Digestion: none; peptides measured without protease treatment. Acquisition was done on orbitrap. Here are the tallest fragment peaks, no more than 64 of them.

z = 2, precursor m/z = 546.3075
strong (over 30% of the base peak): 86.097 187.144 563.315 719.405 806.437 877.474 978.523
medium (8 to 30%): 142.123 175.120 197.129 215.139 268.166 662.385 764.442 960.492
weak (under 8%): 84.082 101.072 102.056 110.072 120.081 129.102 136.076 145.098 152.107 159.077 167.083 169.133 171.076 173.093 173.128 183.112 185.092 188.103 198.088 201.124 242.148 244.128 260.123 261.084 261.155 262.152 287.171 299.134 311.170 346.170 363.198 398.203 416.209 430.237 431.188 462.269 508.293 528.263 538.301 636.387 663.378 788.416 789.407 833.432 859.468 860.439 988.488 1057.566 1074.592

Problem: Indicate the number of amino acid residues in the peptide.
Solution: Residues: 11.

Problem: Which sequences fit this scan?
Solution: ITASGVTVTSR 0.99

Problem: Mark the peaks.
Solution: 877.474 = y9, 86.097 = immonium L/I, 806.437 = y8, 978.523 = y10, 563.315 = y5, 719.405 = y7, 187.144 = a2, 197.129 = b2-H2O, 215.139 = b2, 268.166 = b3-H2O, 175.120 = y1, 662.385 = y6, 462.269 = y4, 173.093 = internal TA, 201.124 = internal VT, 363.198 = y3, 859.468 = y9-H2O, 145.098 = internal TA-CO, 789.407 = y8-NH3, 262.152 = y2, 159.077 = internal AS, 860.439 = y9-NH3, 173.128 = internal VT-CO, 346.170 = y3-NH3, 183.112 = internal VT-H2O, 260.123 = internal TAS, 244.128 = internal SGV